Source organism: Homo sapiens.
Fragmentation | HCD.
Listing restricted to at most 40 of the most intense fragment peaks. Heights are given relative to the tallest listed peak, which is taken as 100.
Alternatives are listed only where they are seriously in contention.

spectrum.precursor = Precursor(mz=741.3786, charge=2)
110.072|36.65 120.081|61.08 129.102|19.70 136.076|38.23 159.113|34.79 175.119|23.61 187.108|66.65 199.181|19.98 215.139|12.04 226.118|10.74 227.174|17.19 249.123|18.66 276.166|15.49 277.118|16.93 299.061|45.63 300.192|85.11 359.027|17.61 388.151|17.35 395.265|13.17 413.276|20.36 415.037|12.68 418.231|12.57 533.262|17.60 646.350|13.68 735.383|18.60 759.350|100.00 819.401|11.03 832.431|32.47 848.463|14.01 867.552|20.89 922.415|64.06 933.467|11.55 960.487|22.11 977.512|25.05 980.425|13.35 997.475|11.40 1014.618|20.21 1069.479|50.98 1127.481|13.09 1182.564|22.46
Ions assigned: y4 418.23 | y5 533.26 | y7 759.35 | y8 922.42 | y9 1069.48 | y10 1182.56 | b2 187.11 | b3 300.19 | b4 413.28 | y1-H2O 129.10 | b4-H2O 395.27 | a2 159.11 | internal-LL-CO 199.18 | internal-LL 227.17 | immonium F 120.08 | immonium Y 136.08
Likeliest peptide: SVLLFYPEDEAAK
Estimated confidence: very high, 99%
Other contenders: none close
Modifications: none; Bonds covered: 7 of 12; Observed mass: 1480.743 Da; Order not shown by the fragments: S1-V2, P7-E8, E10-K13